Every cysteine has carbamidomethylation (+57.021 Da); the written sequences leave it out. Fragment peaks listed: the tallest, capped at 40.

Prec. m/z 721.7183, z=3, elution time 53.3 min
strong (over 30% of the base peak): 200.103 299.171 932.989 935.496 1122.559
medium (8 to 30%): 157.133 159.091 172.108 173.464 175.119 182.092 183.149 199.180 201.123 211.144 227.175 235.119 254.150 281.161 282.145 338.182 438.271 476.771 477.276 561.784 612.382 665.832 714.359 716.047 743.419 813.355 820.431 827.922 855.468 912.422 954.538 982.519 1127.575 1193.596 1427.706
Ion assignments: 172.108 = a2, 175.119 = y1, 182.092 = b2-H2O, 183.149 = internal PL-CO, 199.180 = internal LI-CO, 200.103 = b2, 211.144 = internal PL, 227.175 = internal LI, 235.119 = internal PH, 281.161 = b3-H2O, 282.145 = b3-NH3, 299.171 = b3, 338.182 = y2, 438.271 = internal PLIN, 476.771 = b9-H2O++, 477.276 = b9-H2O++ iso1, 561.784 = y10++, 665.832 = y12++, 714.359 = y13++, 716.047 = prec-NH3+++, 813.355 = y7, 827.922 = y15++, 912.422 = y8, 932.989 = y17++, 982.519 = y18++, 1122.559 = y10, 1193.596 = y11, 1427.706 = y13
Top hit: QAVPLINPHAPLVGTGMEYR (confidence 0.50); alternatively QAVPLINPHAPIVGTGMEYR (confidence 0.50)
Measured neutral mass: 2162.133 Da

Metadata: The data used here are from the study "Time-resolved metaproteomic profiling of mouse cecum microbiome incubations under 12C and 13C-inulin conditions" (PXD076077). Mouse cecal microbial communities were incubated anaerobically in diluted medium with inulin, either unlabeled or uniformly 13C-labeled, to trace substrate assimilation into proteins by proteomic stable isotope probing. Samples were taken over a 24-hour time course (0–24 h) with biological replicates and analysed by label-free metaproteomics. For digestion, trypsin was used. Recorded with HCD fragmentation (instrument: Orbitrap Fusion).